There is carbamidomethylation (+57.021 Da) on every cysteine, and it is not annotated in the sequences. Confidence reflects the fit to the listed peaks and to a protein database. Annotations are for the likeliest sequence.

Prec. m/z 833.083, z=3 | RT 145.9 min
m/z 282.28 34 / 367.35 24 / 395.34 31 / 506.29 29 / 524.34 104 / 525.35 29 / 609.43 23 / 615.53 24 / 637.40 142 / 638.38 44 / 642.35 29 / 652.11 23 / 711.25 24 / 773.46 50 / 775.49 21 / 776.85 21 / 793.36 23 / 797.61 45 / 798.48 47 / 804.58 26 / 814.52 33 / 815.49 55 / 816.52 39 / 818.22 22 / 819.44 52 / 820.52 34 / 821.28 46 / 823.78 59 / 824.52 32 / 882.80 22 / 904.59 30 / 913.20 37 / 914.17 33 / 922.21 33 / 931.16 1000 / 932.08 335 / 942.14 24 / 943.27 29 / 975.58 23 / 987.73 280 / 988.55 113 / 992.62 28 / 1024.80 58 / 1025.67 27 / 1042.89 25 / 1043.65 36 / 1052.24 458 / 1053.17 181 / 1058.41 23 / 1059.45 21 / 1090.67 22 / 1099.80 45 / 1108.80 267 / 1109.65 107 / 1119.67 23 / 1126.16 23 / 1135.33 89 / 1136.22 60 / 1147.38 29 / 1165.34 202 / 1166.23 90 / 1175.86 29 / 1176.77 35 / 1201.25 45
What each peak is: 642.35 (y6); 773.46 (y7); 1058.41 (y10); 797.61 (y15^2); 931.16 (y18^2); 987.73 (y19^2); 1052.24 (y20^2); 1108.80 (y21^2); 1165.34 (y22^2); 282.28 (b3); 395.34 (b4); 524.34 (b5); 637.40 (b6); 904.59 (b9); 975.58 (b10); 506.29 (b5-H2O); 525.35 (b5 iso1); 638.38 (b6 iso1)
Ranking:
* PALLEIPAVAEFSTGEVMGHSADR [very strong]
Mods: none; Calculated mass: 2496.2319 Da; Bond coverage: 10 of 23; Order taken from the database: P1-A2, P7-V9, E11-T14, G15-V17, G19-R24

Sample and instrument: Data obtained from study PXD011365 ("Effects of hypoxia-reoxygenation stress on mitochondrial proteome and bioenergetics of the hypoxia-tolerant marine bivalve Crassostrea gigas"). Sampled organism(s): Magallana gigas. Recorded for this sample: material: gill mitochondria; extract: phosphoprotein-enriched mitochondrial proteins. Peptides were generated by digestion with trypsin. The fragmentation method was CID. Fragment masses are of low resolution, good to about 0.5 m/z.